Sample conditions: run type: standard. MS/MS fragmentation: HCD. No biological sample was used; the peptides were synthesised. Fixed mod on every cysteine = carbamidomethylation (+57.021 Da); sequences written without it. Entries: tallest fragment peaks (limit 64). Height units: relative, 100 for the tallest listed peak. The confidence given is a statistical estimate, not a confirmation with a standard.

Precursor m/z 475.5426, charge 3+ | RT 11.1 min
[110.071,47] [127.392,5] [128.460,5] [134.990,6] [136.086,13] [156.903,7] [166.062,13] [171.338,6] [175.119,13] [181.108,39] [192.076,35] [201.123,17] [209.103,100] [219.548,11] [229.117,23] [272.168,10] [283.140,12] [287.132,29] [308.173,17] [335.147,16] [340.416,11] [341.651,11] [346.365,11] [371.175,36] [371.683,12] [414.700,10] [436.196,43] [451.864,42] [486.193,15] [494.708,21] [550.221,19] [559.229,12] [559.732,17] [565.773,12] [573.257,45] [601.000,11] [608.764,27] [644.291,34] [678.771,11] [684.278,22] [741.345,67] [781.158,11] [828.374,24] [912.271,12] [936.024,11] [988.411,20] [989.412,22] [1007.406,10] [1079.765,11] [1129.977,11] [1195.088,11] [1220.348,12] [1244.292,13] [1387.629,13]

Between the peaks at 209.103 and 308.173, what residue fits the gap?
The difference is 99.070, which corresponds to valine (V), residue mass 99.068.

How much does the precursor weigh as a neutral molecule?
Neutral mass: 1423.606 Da; formula: (m/z − 1.00728) × 3.

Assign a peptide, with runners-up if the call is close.
AHVECSPAHTCR [near certain]

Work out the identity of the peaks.
b2 (209.103); y6 (741.345); Imm-H (110.071); y4 (573.257); y3 (436.196); y11^3 (451.864); a2 (181.108); y6^2 (371.175); y5 (644.291); y4^2 (287.132); y10^2 (608.764); y7 (828.374); int. VE (229.117); b9 (989.412); b6 (684.278); y8^2 (494.708); y8 (988.411); y9-H2O^2 (550.221); int. VE-CO (201.123); b3 (308.173); y9^2 M+1 (559.732); y2 (335.147); y8-NH3^2 (486.193); y1 (175.119); y9^2 (559.229)